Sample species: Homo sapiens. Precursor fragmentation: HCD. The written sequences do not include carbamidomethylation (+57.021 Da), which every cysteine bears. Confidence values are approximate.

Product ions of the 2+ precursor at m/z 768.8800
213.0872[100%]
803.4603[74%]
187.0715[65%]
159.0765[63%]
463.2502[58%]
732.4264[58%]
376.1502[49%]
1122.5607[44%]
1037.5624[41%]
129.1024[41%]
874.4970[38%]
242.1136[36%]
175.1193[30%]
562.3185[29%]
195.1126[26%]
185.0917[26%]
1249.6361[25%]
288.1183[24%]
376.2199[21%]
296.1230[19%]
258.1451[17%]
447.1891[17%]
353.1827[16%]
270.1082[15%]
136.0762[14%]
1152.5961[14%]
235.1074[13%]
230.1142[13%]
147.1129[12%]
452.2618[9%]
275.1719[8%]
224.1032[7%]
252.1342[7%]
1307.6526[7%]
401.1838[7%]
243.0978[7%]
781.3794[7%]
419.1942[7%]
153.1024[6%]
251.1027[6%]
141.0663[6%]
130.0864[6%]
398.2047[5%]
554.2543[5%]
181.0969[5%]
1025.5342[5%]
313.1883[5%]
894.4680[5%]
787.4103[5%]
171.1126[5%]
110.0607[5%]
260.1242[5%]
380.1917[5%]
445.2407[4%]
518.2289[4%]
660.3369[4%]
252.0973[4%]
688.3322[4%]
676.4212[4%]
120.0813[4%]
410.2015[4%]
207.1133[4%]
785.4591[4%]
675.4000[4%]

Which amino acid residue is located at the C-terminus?
That is lysine (K).

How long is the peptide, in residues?
Residues: 15.

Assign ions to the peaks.
129.1024 [y1-H2O] | 130.0864 [y1-NH3] | 136.0762 [Y immonium] | 147.1129 [y1] | 159.0765 [a2] | 171.1126 [internal-GL] | 185.0917 [internal-PD-CO] | 187.0715 [b2] | 207.1133 [internal-YA-CO] | 213.0872 [internal-PD] | 230.1142 [internal-TQ] | 235.1074 [internal-YA] | 258.1451 [y2-NH3] | 260.1242 [a3] | 270.1082 [b3-H2O] | 275.1719 [y2] | 288.1183 [b3] | 313.1883 [internal-AAGL] | 376.1502 [internal-PDY] | 376.2199 [y3] | 445.2407 [y4-H2O] | 447.1891 [internal-PDYA] | 463.2502 [y4] | 562.3185 [y5] | 675.4000 [y6] | 732.4264 [y7] | 785.4591 [y8-H2O] | 803.4603 [y8] | 874.4970 [y9] | 1037.5624 [y10] | 1152.5961 [y11] | 1249.6361 [y12]

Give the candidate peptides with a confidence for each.
1) N(deam)ATPDYAAGLVSTQK (confidence 0.99)